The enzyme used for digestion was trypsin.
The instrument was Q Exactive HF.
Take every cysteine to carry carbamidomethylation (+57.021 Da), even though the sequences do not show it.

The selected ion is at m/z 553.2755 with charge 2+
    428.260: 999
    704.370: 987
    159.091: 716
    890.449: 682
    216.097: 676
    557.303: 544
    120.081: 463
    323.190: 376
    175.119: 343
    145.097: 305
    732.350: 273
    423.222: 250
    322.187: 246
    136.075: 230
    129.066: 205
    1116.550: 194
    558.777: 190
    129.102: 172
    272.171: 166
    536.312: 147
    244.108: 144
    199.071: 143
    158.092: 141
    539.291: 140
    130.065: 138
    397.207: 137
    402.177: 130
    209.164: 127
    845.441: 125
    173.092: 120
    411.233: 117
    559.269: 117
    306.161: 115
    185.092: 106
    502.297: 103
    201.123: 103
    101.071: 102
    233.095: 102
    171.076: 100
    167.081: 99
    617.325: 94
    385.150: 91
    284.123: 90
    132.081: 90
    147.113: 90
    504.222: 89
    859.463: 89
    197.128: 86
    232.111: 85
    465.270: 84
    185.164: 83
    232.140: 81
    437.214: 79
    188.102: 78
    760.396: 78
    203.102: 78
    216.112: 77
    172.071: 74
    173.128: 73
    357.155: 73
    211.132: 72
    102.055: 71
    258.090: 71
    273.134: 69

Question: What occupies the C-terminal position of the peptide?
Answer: Arginine (R)

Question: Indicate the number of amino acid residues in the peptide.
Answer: Number of residues: 9.

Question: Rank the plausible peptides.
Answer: TNWFEPVGR (99%)

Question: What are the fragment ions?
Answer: 102.055 -> immonium E, 120.081 -> immonium F, 158.092 -> y1-NH3, 159.091 -> immonium W, 175.119 -> y1, 188.102 -> a2, 197.128 -> int. PV, 199.071 -> b2-NH3, 216.097 -> b2, 232.140 -> y2, 385.150 -> b3-NH3, 402.177 -> b3, 411.233 -> y4-NH3, 428.260 -> y4, 437.214 -> y7-NH3++, 539.291 -> y5-H2O, 557.303 -> y5, 704.370 -> y6, 890.449 -> y7

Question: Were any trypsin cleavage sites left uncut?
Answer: There are none.

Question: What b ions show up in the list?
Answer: b2 and b3.

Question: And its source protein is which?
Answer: Dimethylglycine dehydrogenase, mitochondrial-like (LOC116305412, A0A6P8IV34, Actinia tenebrosa), residues 514 to 522.

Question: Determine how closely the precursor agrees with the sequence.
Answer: The theoretical value, m/z 553.2749, yields a relative error of +1.1 ppm.